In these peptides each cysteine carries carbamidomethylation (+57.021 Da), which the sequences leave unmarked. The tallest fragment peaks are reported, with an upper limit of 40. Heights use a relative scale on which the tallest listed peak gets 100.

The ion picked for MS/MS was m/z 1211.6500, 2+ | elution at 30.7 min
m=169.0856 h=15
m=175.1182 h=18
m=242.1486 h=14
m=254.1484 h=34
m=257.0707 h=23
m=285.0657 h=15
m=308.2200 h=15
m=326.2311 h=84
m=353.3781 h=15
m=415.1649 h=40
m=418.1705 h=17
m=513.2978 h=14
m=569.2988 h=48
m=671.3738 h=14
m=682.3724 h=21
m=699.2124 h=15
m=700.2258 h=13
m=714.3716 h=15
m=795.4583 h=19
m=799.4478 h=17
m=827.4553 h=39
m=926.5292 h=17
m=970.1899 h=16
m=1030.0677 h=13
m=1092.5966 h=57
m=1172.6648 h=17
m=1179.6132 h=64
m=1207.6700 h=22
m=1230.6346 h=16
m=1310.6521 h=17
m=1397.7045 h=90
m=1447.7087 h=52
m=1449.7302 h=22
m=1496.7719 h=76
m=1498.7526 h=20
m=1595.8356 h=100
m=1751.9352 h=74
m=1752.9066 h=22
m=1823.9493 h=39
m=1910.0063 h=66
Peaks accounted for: [(682.37, "y6"), (795.46, "y7 +L"), (1092.60, "y10 +PAQ[+0.9840]"), (1179.61, "y11 +S"), (1310.65, "y12 +M"), (1397.70, "y13 +S"), (1496.77, "y14 +V"), (1595.84, "y15 +V"), (1751.94, "y17 +GV"), (1910.01, "y19 +SA"), (513.30, "b5"), (671.37, "b7 +SA"), (827.46, "b9 +GV"), (926.53, "b10 +V"), (254.15, "b3-H2O"), (242.15, "LQ internal")]
Hits: {"ISALQSAGVVVSMSPAQ[+0.9840]LGTTIYK": 0.90}
Modified residues: deamidation on Q17 | Theoretical neutral mass: 2421.2825 Da | Precursor error: +1.2 ppm | Explained intensity: 55% | Cleavages seen: 10 of 23 | Protein match: Succinate--CoA ligase [ADP/GDP-forming] subunit alpha, mitochondrial (SUCLG1, P53597) | Organism: Homo sapiens | Residues whose order the peaks leave open: I1-Q5, S6-A7, G8-V9, P15-Q17, G19-K24

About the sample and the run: Origin (species): Homo sapiens. Proteins were digested with trypsin. Spectra were acquired by HCD fragmentation.